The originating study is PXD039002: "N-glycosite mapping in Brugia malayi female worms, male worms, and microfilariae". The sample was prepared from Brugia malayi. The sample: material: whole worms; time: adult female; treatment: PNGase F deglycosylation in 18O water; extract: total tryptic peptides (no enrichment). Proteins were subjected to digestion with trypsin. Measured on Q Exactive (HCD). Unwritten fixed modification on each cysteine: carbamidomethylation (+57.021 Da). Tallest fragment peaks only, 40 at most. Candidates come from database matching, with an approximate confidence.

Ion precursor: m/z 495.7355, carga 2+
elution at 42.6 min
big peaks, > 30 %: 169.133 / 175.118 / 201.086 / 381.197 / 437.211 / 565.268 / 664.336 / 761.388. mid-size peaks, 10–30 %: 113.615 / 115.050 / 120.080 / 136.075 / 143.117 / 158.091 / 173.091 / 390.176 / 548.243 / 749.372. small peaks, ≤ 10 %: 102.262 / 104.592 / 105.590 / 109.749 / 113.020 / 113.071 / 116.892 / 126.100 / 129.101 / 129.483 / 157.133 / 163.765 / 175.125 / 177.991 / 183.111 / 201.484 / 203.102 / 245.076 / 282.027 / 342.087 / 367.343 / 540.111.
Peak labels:
- b2, 115.050
- imm(F), 120.080
- y1-NH3, 158.091
- y1, 175.118
- y6++, 381.197
- y3, 437.211
- y4-NH3, 548.243
- y4, 565.268
- y5, 664.336
- y6, 761.388
Peptide call: GGDPVQFDR
ID confidence: secure, 99%
Runners-up: none found
Modified residues: none | Elemental formula: C42H63N13O15 | Monoisotopic mass: 989.4567 Da | Intensity explained: 52% | Bond coverage: 6 of 8 | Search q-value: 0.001 | Species: Brugia malayi | Residues the ladder does not order: F7-D8